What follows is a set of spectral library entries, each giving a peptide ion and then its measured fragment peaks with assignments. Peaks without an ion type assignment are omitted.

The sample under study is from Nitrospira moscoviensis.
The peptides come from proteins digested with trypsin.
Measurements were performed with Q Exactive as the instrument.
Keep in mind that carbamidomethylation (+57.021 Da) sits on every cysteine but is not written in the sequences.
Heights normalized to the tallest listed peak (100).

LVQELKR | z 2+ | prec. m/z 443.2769
<peaks>
  72.081 ; intensité 50.4 imm. V
  84.045 ; intensité 7.6 imm. E-H2O
  84.081 ; intensité 36.4 imm. K-NH3
  86.097 ; intensité 100.0 imm. L/I
  101.071 ; intensité 16.0 imm. Q
  102.055 ; intensité 4.8 imm. E
  112.087 ; intensité 6.4 imm. R-NH3
  175.118 ; intensité 31.1 y1
  185.164 ; intensité 68.2 a2
  213.158 ; intensité 11.3 b2
  228.133 ; intensité 4.9 internal VQ
  303.212 ; intensité 4.3 y2
  328.197 ; intensité 22.7 y5-H2O++
  328.689 ; intensité 23.6 y5-NH3++
  337.200 ; intensité 4.2 y5++
  386.733 ; intensité 8.1 y6++
  416.296 ; intensité 8.2 y3
  545.339 ; intensité 19.3 y4
  656.372 ; intensité 9.5 y5-NH3
  673.395 ; intensité 44.1 y5
  772.454 ; intensité 5.5 y6
</peaks>
P(correct): 99%

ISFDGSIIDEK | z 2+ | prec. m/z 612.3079
<peaks>
  86.097 ; intensité 100.0 imm. L/I
  102.055 ; intensité 3.8 imm. E
  120.080 ; intensité 42.7 imm. F
  129.102 ; intensité 8.6 y1-H2O
  147.112 ; intensité 6.4 y1
  173.128 ; intensité 26.8 a2
  201.122 ; intensité 21.3 b2
  207.112 ; intensité 12.9 internal SF-CO
  235.106 ; intensité 7.3 internal SF
  258.143 ; intensité 13.0 y2-H2O
  263.102 ; intensité 4.1 internal FD
  276.153 ; intensité 13.0 y2
  373.170 ; intensité 4.7 y3-H2O
  391.180 ; intensité 12.5 y3
  504.264 ; intensité 10.7 y4
  617.344 ; intensité 4.1 y5
  761.401 ; intensité 12.9 y7
  876.425 ; intensité 11.2 y8
  1023.492 ; intensité 8.5 y9
  1110.524 ; intensité 10.0 y10
</peaks>
P(correct): 99%

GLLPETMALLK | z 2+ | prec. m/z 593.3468
<peaks>
  84.081 ; intensité 6.2 imm. K-NH3
  86.097 ; intensité 100.0 imm. L/I
  129.102 ; intensité 10.5 y1-H2O
  130.086 ; intensité 5.2 y1-NH3
  143.117 ; intensité 23.3 a2
  147.112 ; intensité 12.7 y1
  157.133 ; intensité 4.7 internal AL-CO
  171.112 ; intensité 27.7 b2
  185.127 ; intensité 6.0 internal AL
  199.107 ; intensité 8.7 internal PE-CO
  227.101 ; intensité 9.8 internal PE
  260.195 ; intensité 6.1 y2
  310.139 ; intensité 4.1 internal PET-H2O
  328.147 ; intensité 6.7 internal PET
  373.280 ; intensité 4.1 y3
  442.746 ; intensité 6.1 y8-H2O++
  444.318 ; intensité 4.2 y4
  451.751 ; intensité 22.9 y8++
  530.225 ; intensité 8.9 internal PETMA
  643.308 ; intensité 9.7 internal PETMAL
  676.403 ; intensité 11.8 y6
  805.442 ; intensité 9.5 y7
  902.497 ; intensité 19.4 y8
</peaks>
P(correct): 99%

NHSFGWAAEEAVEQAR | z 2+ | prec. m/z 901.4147
<peaks>
  175.118 ; intensité 15.9 y1
  224.115 ; intensité 10.1 a2
  235.081 ; intensité 47.9 b2-NH3
  252.108 ; intensité 100.0 b2
  321.131 ; intensité 12.8 b3-H2O
  322.113 ; intensité 13.5 b3-NH3
  339.140 ; intensité 24.6 b3
  374.213 ; intensité 10.1 y3
  673.355 ; intensité 8.8 y6
  802.403 ; intensité 16.8 y7
  1002.487 ; intensité 27.0 y9
  1073.517 ; intensité 37.3 y10
  1259.591 ; intensité 20.0 y11
  1316.615 ; intensité 32.5 y12
  1463.676 ; intensité 19.4 y13
  1464.682 ; intensité 24.1 y13 isotope
  1550.703 ; intensité 37.6 y14
</peaks>
P(correct): 99%